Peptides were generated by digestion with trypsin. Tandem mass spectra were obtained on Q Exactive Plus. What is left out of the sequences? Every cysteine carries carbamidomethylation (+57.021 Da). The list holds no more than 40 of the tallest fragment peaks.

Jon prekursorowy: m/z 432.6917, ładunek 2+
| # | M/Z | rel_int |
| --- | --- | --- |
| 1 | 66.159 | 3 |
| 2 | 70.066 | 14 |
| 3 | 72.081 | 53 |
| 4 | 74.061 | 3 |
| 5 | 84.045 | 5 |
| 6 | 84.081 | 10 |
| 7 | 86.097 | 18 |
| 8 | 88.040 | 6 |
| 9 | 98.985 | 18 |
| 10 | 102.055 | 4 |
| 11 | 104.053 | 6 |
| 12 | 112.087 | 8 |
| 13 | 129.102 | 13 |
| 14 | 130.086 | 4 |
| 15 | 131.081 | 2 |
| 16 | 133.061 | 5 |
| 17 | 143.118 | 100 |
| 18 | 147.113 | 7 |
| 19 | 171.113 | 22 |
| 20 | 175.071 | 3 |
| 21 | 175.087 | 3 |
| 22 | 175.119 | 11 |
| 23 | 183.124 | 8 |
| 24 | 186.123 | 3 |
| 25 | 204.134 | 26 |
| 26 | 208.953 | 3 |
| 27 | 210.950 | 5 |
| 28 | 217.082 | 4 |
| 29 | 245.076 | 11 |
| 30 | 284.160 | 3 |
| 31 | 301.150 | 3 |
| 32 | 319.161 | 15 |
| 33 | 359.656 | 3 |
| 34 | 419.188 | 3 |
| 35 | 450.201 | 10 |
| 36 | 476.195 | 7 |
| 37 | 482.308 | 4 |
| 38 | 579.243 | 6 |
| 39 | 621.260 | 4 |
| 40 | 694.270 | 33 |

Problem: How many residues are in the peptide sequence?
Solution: Its length is 8 residues.

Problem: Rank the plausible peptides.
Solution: AVDEMN(deam)GK (99%)

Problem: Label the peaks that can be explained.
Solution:
- imm V, 72.08
- imm E-H2O, 84.05
- imm K-NH3, 84.08
- imm D, 88.04
- imm E, 102.06
- imm M, 104.05
- y1-H2O, 129.10
- y1-NH3, 130.09
- a2, 143.12
- y1, 147.11
- b2, 171.11
- y2-H2O, 186.12
- y2, 204.13
- int. DE-CO, 217.08
- int. DE, 245.08
- y3-H2O, 301.15
- y3, 319.16
- y4, 450.20
- y5, 579.24
- y6, 694.27

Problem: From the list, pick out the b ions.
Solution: b2.

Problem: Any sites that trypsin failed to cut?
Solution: No missed cleavages.

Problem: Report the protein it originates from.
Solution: Polyadenylate-binding protein 1 (Pabpc1, P29341), residues 247 to 254; it is shared, with other genes numbering 2.

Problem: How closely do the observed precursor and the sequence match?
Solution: With a calculated m/z of 432.6920, the error comes to -0.7 ppm.